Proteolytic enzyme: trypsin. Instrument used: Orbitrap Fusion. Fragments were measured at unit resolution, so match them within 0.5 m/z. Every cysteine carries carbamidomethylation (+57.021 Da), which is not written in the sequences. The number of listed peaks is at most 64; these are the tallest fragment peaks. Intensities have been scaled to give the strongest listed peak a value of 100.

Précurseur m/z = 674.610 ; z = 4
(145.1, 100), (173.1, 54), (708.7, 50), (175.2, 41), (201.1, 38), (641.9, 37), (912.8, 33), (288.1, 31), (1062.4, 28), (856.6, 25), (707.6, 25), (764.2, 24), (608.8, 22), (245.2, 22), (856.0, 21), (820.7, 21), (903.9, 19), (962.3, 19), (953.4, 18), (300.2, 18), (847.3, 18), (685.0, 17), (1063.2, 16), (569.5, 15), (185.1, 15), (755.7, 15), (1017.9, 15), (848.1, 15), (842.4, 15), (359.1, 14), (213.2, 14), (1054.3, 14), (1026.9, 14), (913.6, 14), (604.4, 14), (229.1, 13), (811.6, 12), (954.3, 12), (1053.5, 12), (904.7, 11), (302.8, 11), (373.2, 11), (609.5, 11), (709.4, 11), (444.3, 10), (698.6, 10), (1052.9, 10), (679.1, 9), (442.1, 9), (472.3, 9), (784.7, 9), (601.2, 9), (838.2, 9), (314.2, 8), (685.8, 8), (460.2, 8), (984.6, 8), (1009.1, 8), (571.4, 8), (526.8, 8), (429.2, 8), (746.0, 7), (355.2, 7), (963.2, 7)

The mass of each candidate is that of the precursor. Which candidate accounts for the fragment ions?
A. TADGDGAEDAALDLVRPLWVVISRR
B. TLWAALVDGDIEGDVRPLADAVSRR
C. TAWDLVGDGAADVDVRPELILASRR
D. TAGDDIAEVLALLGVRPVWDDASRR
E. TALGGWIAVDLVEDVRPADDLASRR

Option D.

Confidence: secure
Matched peaks: 145.1 is a2 | 173.1 is b2 | 175.2 is y1 | 245.2 is y4(2+) | 302.8 is y5(2+) | 314.2 is y2-NH3 | 442.1 is b5-H2O | 460.2 is b5 | 472.3 is y4-NH3 or y12(3+) | 571.4 is y15(3+) | 604.4 is y5 | 641.9 is b13(2+) or y17(3+) | 685.0 is y18(3+) | 707.6 is y12(2+) | 708.7 is y19(3+) | 764.2 is y13(2+) | 784.7 is y21(3+) | 820.7 is y14(2+) | 856.0 is y15(2+) | 912.8 is y16(2+) | 962.3 is y17(2+) | 1026.9 is y18(2+) | 1062.4 is y19(2+)